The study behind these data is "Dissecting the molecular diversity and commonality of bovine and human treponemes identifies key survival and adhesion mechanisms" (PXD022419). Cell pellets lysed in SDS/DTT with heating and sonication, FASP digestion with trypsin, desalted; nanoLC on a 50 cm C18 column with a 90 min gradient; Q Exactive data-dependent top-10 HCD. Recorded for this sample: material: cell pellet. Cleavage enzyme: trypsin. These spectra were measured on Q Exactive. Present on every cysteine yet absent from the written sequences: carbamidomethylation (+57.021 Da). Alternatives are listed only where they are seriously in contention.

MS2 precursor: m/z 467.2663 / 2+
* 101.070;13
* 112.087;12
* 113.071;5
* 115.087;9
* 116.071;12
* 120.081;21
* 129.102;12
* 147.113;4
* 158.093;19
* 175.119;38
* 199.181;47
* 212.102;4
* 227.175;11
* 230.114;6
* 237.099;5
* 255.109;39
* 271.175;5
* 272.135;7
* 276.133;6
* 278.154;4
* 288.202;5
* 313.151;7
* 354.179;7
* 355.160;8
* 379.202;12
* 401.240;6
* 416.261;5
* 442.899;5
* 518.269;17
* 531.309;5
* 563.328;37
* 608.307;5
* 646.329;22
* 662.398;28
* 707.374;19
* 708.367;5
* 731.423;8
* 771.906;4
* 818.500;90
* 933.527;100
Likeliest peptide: DRVFQIR
Certainty: near certain
Also possible: none close
Chemical formula: C41H68N14O11; Precursor error: -1.2 ppm; Explained intensity: 71%; Bond coverage: 6 of 6; Source protein: Protein-export membrane protein SecF (secF, A0AA87NSH6); Observed mass: 932.518 Da; Stretches of unproven order: none
Peak labels: 933.527 parent, 818.500 y(6), 255.109 b(2)-NH3, 175.119 y(1), 563.328 y(4), 662.398 y(5), 646.329 b(5), 120.081 immonium F, 158.093 y(1)-NH3, 518.269 b(4), 101.070 immonium Q, 112.087 immonium R-NH3, 354.179 b(3)-NH3, 272.135 b(2), 276.133 int. FQ, 401.240 y(6)-NH3++, 288.202 y(2), 416.261 y(3), 271.175 y(2)-NH3